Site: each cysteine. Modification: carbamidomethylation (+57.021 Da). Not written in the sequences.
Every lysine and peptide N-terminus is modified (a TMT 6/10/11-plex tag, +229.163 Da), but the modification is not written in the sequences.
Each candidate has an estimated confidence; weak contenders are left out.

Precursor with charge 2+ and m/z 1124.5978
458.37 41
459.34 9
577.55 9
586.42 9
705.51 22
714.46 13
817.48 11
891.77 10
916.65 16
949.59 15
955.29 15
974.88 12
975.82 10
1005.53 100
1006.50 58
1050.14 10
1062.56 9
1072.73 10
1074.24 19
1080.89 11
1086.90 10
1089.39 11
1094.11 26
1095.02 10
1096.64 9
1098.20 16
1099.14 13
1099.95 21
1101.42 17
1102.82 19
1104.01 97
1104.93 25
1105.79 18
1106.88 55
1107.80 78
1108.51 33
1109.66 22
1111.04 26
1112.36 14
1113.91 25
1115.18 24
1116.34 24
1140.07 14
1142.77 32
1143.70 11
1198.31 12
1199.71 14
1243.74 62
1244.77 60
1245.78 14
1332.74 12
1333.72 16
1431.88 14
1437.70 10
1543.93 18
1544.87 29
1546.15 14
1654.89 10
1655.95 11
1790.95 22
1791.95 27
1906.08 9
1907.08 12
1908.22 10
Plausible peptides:
  LAYQGQDTPEVLMDIGLR: almost certain, 99%
Theoretical neutral mass: 2247.1772 Da | Intensity explained: 42% | Backbone bonds with an ion: 9 of 17 | Protein match: Tyrosine-protein kinase receptor UFO (AXL, P30530) | Measured neutral mass: 2247.181 Da | Residues the ladder does not order: A2-Y3, G5-D7, P9-E10, M13-D14, I15-R18
Identified fragments: 458.37: y4, 459.34: y4 iso1, 577.55: b3, 705.51: b4, 817.48: y7, 916.65: y8, 1005.53: b7, 1006.50: b7 iso1, 1142.77: y10, 1143.70: y10 iso1, 1243.74: y11, 1244.77: y11 iso1, 1332.74: b10, 1431.88: b11, 1543.93: y14, 1544.87: b12, 1654.89: y15-NH3, 1655.95: y15-NH3 iso1, 1790.95: b14, 1791.95: b14 iso1, 1906.08: y17, 1907.08: y17 iso1

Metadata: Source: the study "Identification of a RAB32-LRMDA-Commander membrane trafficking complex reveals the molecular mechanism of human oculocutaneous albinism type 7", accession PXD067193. Organism(s): Homo sapiens. The study identifies LRMDA as a Commander (Retriever) binding protein that links Commander to RAB32, and tests its role in melanosome biogenesis and oculocutaneous albinism type 7. GFP-trap interactomes of GFP-LRMDA (wild type and point mutants) versus GFP in RPE1-hTERT cells, and of GFP-VPS26C in MNT1 melanocytes, were quantified with TMT multiplexed proteomics. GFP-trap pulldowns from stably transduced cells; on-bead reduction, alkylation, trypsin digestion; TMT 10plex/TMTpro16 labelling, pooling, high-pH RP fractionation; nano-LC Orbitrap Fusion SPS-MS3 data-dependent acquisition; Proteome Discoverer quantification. The sample: material: GFP-trap pulldown from cultured cells; treatment: GFP-trap pull-down; method: TMT 10plex, high-pH fractionated, SPS-MS3, Proteome Discoverer result file. The protein sample was treated with trypsin for digestion. Fragmentation mode: CID. MS2 resolution: low (0.5 m/z tolerance).